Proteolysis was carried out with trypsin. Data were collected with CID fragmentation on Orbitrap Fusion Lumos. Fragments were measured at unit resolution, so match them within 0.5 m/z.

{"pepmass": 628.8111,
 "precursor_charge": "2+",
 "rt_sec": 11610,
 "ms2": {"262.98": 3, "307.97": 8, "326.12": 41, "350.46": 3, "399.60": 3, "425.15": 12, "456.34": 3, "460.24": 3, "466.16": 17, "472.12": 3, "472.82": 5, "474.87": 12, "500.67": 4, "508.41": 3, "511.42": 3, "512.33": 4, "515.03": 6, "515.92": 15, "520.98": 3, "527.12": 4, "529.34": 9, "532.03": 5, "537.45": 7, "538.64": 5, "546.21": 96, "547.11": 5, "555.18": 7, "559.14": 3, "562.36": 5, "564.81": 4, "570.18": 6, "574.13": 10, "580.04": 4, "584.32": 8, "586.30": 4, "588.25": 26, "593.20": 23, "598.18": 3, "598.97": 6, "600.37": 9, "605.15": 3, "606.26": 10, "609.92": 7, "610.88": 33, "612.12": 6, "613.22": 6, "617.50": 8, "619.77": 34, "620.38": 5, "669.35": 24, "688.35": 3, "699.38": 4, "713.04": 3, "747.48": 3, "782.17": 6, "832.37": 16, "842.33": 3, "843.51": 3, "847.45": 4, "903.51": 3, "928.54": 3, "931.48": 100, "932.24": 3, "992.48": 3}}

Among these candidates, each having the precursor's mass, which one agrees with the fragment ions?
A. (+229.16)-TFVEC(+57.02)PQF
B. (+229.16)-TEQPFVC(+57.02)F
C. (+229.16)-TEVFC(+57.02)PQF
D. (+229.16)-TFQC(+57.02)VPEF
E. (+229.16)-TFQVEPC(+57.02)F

Best fit: B
For the b and y ions, the match counts are 0 for A, 7 for B, 2 for C, 1 for D and 3 for E.

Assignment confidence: 0.95
Peaks accounted for: 326.12: y2, 425.15: y3, 460.24: b2, 570.18: b3-H2O, 588.25: b3, 619.77: prec-H2O^2+, 669.35: y5, 832.37: b5, 903.51: a6, 931.48: b6